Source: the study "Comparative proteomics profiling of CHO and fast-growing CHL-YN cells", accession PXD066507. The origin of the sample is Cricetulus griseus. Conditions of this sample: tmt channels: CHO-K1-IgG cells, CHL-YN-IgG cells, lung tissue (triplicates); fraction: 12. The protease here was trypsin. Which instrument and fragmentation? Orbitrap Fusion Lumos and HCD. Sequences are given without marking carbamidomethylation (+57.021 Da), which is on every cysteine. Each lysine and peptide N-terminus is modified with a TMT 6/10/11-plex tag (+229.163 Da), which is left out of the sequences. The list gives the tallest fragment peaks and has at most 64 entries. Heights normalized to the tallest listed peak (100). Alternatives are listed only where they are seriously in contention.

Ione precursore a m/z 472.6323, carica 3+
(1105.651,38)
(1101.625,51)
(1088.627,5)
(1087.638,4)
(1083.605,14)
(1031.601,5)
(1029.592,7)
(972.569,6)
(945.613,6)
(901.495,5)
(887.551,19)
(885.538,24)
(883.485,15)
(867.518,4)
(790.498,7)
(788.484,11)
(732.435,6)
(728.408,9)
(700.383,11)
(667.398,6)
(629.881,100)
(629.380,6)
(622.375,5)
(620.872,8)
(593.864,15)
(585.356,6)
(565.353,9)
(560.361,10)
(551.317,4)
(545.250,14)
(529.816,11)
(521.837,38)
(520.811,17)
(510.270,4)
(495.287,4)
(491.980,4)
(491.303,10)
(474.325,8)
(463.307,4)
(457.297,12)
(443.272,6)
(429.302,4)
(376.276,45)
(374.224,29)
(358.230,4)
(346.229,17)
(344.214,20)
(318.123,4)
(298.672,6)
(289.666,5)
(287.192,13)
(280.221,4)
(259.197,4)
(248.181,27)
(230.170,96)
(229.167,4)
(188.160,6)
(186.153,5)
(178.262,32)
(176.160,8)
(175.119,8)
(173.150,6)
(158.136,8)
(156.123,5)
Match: GSPPKDK
Match confidence: 0.95
Other contenders: nothing close
Modifications: only the fixed ones
Elemental formula: C55[13C]12H113N12[15N]3O17
Theoretical neutral mass: 1414.8752 Da
Precursor error: -0.1 ppm
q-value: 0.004
Peaks accounted for:
ion	m/z
intact tag	230.170
y1	376.276
y5²⁺	521.837
b2	374.224
b6²⁺	520.811
a2	346.229
b1	287.192
y2	491.303
y6²⁺	565.353
y4	945.613
int. PPKD	667.398
a1	259.197